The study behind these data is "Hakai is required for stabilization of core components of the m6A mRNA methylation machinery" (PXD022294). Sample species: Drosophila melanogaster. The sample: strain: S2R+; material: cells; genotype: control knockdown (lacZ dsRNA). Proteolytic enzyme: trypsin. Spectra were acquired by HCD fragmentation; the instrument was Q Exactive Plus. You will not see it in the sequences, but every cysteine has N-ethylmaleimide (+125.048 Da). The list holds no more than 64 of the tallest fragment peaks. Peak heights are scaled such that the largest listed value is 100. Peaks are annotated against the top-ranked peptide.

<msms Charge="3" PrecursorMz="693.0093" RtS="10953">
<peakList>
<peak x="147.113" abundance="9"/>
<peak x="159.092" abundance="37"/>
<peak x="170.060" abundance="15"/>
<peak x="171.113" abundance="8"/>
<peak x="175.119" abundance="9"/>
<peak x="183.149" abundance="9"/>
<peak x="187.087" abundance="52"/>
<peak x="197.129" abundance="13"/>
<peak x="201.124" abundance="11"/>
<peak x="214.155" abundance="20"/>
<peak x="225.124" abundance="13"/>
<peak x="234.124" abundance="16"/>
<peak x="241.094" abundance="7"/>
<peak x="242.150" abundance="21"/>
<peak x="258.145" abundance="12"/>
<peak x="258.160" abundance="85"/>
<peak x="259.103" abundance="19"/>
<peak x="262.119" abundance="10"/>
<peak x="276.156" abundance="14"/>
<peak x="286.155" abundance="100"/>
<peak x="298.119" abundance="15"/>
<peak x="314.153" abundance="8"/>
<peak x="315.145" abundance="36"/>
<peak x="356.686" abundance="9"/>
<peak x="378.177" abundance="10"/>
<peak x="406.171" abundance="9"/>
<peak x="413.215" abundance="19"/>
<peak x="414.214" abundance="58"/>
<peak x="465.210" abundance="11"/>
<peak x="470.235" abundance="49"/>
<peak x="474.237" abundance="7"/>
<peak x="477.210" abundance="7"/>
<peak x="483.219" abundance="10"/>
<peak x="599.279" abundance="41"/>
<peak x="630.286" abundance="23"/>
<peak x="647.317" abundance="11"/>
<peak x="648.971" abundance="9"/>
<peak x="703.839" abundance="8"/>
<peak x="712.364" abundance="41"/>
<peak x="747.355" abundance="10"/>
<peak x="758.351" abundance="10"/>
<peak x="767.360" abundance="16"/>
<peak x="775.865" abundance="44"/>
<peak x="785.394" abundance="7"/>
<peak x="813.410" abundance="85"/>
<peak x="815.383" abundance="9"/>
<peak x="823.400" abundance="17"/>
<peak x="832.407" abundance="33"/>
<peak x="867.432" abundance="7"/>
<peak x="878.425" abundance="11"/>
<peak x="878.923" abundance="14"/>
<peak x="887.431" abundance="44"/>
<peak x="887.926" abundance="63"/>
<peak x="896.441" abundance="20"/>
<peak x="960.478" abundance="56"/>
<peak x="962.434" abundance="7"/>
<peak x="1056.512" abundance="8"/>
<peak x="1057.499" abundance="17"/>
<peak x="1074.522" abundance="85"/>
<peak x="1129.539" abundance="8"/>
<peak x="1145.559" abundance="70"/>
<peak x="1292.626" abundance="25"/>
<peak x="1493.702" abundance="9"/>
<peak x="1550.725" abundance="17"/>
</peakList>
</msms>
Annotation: 147.113 (y1), 159.092 (immonium W), 171.113 (internal-LG), 214.155 (internal-QL-CO), 234.124 (internal-NF-CO), 241.094 (internal-GSN-H2O), 242.150 (internal-QL), 258.145 (y2-H2O), 258.160 (a2), 259.103 (internal-GSN), 262.119 (internal-NF), 276.156 (y2), 286.155 (b2), 315.145 (internal-WQ), 356.686 (y6(2+)), 406.171 (internal-GSNF), 413.215 (y3), 414.214 (b3), 470.235 (y4), 599.279 (y5), 703.839 (y12(2+)), 712.364 (y6), 747.355 (y13(2+)), 767.360 (y14-NH3(2+)), 775.865 (y14(2+)), 785.394 (b7), 813.410 (y7), 823.400 (y15-H2O(2+)), 832.407 (y15(2+)), 887.431 (y16-H2O(2+)), 887.926 (y16-NH3(2+)), 896.441 (y16(2+)), 960.478 (y8), 1056.512 (y9-H2O), 1057.499 (y9-NH3), 1074.522 (y9), 1145.559 (y10), 1292.626 (y11), 1493.702 (y13), 1550.725 (y14)
Likeliest peptide: VWQLGSNFANFTLEGHEK 0.99
Modified residues: none
Theoretical neutral mass: 2076.0065 Da
Precursor mass error: -0.2 ppm
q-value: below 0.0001
From protein: Coatomer subunit beta' (beta'COP, O62621)
Organism: Drosophila melanogaster
Neutral mass: 2076.006 Da
Stretches of unproven order: V1-W2